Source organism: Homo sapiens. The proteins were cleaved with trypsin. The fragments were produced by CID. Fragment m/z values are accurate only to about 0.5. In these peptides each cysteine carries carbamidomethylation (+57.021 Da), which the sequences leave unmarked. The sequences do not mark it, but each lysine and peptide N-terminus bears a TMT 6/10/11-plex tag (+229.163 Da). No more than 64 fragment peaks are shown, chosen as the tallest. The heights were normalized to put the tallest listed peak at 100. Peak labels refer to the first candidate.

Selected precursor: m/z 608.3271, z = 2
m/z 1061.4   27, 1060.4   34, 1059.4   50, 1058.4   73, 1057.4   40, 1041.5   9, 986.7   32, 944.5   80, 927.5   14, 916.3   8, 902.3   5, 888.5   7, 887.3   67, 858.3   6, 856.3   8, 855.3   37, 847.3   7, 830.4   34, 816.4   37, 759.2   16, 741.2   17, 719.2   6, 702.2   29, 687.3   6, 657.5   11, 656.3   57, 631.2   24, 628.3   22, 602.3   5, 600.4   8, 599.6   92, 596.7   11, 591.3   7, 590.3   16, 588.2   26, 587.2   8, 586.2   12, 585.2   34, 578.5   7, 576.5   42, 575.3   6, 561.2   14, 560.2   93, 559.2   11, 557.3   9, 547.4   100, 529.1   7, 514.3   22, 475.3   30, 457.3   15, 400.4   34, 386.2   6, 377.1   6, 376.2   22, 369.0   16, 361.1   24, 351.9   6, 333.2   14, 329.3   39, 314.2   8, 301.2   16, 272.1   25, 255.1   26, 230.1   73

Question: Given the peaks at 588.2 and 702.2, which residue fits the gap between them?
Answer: The step is 114.0; asparagine (N) has residue mass 114.0 and matches it.

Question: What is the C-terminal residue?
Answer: R = arginine.

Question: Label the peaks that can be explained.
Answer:
y2-NH3: 255.1
y2: 272.1
a1: 333.2
b1: 361.1
y3: 386.2
b2-H2O: 457.3
b2: 475.3
y4: 514.3
a3: 560.2
b3: 588.2
prec-H2O 2+: 599.6
y5: 628.3
b4: 702.2
y6: 741.2
b5: 830.4
y7: 855.3
y7 iso1: 856.3
b6-NH3: 927.5
b6: 944.5
b7: 1041.5

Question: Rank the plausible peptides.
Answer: MNLNQNPR, confident, 99%

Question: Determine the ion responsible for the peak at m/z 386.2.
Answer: m/z 386.2 is identified as y3, representing the last 3 residues (NPR), charge 1+.

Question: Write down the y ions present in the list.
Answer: y2, y3, y4, y5, y6 and y7.

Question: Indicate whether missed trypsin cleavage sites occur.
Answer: No missed sites.